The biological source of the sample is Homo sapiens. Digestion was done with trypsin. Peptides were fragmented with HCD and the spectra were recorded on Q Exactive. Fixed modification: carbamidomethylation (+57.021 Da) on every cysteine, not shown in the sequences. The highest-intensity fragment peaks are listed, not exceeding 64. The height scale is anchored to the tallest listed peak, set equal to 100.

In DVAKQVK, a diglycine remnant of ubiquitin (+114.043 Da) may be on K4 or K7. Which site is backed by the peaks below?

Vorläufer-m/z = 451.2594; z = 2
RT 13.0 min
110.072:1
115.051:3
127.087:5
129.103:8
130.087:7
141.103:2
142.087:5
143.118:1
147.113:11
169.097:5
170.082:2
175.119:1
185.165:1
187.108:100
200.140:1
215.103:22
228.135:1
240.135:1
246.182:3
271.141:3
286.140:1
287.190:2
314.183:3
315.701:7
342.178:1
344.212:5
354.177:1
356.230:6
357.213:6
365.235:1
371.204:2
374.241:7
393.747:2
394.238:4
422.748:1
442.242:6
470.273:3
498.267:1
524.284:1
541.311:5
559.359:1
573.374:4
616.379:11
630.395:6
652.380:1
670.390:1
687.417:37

DVAK[GG]QVK, with K4 as the site. y1 at 147.113, y2 at 246.182 and y3 at 374.241: consistent with K4, not with K7.

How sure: 0.99
Peak annotations: 187.108: a2 | 687.417: y5 | 215.103: b2 | 147.113: y1 | 616.379: y4 | 129.103: y1-18 | 130.087: y1-17 | 374.241: y3 | 356.230: y3-18 | 357.213: y3-17 | 442.242: int AK[GG]Q | 541.311: int VAK[GG]Q | 344.212: y5^2 | 470.273: int K[GG]QV | 246.182: y2 | 314.183: int AK[GG] | 371.204: int K[GG]Q | 393.747: y6^2 | 228.135: int QV | 200.140: int QV-28 | 286.140: b3 | 670.390: y5-17